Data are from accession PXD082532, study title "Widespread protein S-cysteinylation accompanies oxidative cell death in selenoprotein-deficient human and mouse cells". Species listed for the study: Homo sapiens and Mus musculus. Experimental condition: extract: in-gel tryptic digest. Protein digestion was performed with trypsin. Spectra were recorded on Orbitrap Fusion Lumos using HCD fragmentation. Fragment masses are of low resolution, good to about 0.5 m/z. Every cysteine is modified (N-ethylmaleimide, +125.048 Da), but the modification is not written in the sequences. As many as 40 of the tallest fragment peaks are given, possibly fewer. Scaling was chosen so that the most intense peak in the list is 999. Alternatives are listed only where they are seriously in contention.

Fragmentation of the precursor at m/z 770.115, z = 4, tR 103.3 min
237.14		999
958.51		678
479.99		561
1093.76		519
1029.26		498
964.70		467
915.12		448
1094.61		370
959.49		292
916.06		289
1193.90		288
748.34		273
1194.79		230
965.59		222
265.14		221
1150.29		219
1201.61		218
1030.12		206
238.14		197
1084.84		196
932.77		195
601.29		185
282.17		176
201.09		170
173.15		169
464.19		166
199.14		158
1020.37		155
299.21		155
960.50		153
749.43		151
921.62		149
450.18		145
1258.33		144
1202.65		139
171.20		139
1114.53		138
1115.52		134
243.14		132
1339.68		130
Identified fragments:
| m/z | ion |
|---|---|
| 464.19 | y4 |
| 601.29 | y5 |
| 748.34 | y6 |
| 958.51 | y8 |
| 479.99 | y8^2+ |
| 1114.53 | y10 |
| 1201.61 | y11 |
| 915.12 | y15^2+ |
| 964.70 | y16^2+ |
| 1029.26 | y17^2+ |
| 1093.76 | y18^2+ |
| 1150.29 | y19^2+ |
| 1193.90 | y20^2+ |
| 1258.33 | y21^2+ |
| 265.14 | b2 |
| 450.18 | b4 |
| 282.17 | b5^2+ |
| 237.14 | a2 |
| 749.43 | y6 iso1 |
| 959.49 | y8 iso1 |
| 1202.65 | y11 iso1 |
Possible sequences:
- TYQGLESLEEVCVYHSGVPIFHEGMK | high
Chemical formula: C138H205N33O43S2 | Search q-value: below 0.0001 | Protein match: Cysteine and histidine-rich domain-containing protein 1 (CHORDC1, Q9UHD1) | Position in protein: 165-190 | Residues the ladder does not order: T1-Y2, Q3-G4, C12-H15, G17-V18, P19-I20, E23-K26